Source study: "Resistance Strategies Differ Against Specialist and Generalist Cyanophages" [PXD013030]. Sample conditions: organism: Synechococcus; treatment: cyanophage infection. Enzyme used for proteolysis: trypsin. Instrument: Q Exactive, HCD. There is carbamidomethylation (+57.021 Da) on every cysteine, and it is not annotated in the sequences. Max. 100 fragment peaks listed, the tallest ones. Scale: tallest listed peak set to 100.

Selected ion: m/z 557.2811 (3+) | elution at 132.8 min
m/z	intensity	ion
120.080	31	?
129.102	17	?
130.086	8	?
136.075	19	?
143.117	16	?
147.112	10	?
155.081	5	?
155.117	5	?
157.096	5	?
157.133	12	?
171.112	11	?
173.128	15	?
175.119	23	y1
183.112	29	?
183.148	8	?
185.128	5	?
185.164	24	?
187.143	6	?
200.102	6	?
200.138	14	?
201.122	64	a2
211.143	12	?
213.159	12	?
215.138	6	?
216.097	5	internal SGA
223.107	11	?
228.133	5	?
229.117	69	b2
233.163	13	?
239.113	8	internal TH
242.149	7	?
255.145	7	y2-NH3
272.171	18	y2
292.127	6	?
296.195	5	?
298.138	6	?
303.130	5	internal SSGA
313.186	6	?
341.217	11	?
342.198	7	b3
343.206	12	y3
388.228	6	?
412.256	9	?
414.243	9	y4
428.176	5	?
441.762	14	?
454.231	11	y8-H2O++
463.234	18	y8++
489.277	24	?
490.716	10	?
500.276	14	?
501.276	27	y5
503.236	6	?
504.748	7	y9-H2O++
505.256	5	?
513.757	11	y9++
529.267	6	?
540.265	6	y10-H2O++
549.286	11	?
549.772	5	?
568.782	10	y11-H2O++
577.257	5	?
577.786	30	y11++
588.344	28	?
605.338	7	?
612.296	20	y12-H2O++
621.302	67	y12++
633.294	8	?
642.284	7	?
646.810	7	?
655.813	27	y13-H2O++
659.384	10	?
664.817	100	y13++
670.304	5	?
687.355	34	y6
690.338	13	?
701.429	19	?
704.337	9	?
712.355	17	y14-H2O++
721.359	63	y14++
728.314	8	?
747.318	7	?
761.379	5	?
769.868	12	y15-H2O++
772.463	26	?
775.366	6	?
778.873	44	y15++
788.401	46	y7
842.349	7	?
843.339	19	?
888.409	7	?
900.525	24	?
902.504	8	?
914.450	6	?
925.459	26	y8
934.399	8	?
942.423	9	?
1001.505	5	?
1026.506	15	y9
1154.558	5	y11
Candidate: LDLSSGATHTWSAAPR
Posterior probability: 99%
Other contenders: -
Modifications: none
Molecular formula: C72H112N22O24
Neutral mass: 1668.821 Da
Another precursor seems to contribute: VIQALVTAAAR [z=2] - b2 (213.159), b3 (341.217), y4 (388.228), b4 (412.256), y5 (489.277), y6 (588.344), y7 (701.429), y8 (772.463), y9 (900.525)